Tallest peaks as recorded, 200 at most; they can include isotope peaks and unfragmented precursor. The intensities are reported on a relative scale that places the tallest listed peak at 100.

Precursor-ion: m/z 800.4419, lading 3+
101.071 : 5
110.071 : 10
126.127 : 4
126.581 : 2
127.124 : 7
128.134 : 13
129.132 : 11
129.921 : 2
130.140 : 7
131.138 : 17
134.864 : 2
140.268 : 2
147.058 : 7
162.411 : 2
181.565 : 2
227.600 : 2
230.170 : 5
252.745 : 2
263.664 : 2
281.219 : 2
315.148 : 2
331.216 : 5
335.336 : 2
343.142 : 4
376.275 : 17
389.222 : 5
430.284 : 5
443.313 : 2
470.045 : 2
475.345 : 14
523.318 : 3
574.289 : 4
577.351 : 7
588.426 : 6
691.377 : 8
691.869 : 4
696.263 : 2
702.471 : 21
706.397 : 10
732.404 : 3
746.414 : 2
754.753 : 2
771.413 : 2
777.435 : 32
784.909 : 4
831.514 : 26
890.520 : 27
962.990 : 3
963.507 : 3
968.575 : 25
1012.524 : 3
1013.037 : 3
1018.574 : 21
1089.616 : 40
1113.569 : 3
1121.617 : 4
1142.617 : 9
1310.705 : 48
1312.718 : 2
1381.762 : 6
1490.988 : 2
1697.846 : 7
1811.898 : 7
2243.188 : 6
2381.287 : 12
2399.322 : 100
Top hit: [+229.1629]-TVFEALQAPAC[+71.0371]HENLVK[+229.1629], probability 0.99
Chemical formula: C102[13C]8H177N25[15N]2O30S
Calculated monoisotopic mass: 2398.3084 Da
Share of listed intensity explained: 85%
Bond coverage: 15 of 16
Species: Mus musculus
Residues whose order the peaks leave open: P9-A10
Annotated peaks:
101.07: imm(Q)
110.07: imm(H)
126.13: reporter
127.12: reporter
128.13: reporter
129.13: reporter
130.14: reporter
131.14: reporter
230.17: whole tag
331.22: b1
343.14: internal PAC[+71.0371]
376.28: y1
430.28: b2
475.35: y2
577.35: b3
588.43: y3
691.38: y10(2+)
702.47: y4
706.40: b4
777.44: b5
784.91: b12(2+)
831.51: y5
890.52: b6
962.99: b15(2+)
968.58: y6
1012.52: b16(2+)
1018.57: b7
1089.62: b8
1142.62: y7
1310.71: y9
1381.76: y10
1697.85: b13
1811.90: b14
2399.32: prec

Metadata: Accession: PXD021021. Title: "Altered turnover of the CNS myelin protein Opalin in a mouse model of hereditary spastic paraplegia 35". Sample: Mus musculus. The sample: material: brain myelin; mixed conditions: wild type and FA2H knockout at 6, 13 and 17 months. The digest was prepared with trypsin. The experiment used LTQ Orbitrap Velos as its mass spectrometer. Processing: isotope clusters collapsed and converted to charge 1; other peaks left as measured.